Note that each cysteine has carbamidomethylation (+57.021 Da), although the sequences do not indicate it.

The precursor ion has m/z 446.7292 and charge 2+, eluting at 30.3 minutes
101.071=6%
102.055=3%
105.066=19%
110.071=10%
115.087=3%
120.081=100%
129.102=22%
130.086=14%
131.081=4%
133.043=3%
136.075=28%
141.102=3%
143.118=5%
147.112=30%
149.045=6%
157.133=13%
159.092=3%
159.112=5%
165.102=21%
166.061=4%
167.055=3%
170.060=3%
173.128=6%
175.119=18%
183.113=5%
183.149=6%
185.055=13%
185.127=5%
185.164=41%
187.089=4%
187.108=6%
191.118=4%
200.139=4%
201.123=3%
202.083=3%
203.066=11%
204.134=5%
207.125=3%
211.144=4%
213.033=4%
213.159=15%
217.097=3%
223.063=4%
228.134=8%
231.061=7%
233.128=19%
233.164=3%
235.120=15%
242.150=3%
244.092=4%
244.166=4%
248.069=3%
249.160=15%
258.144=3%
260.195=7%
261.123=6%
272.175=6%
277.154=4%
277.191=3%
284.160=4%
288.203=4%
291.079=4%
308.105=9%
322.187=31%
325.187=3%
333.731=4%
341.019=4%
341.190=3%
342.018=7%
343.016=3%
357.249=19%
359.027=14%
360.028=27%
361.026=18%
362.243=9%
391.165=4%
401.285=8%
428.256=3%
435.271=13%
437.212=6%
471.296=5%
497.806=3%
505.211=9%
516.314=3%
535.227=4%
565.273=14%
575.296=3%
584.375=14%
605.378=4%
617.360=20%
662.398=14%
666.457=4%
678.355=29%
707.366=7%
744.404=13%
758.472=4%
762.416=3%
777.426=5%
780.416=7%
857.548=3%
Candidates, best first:
* DDGGLFLR, near certain, 99%
Modifications: none; Molecular formula: C39H61N11O13; Theoretical neutral mass: 891.4450 Da; Precursor error: -1.3 ppm; Intensity explained: 19%; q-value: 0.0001; Observed mass: 891.444 Da; Order not shown by the fragments: G4-L5
Fragment matches:
120.081	imm(F)
175.119	y1+
203.066	a2+
231.061	b2+
288.203	y2+
435.271	y3+
605.378	y5+
662.398	y6+
777.426	y7+

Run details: Sample species: Arabidopsis thaliana. Sample details: material: anthers; time: flower stage 12-15; genotype: QQS overexpression (35S:QQS-GFP); extract: anti-GFP immunoprecipitation. Peptides were generated by digestion with trypsin. Fragmentation was carried out by HCD, with LTQ as the instrument.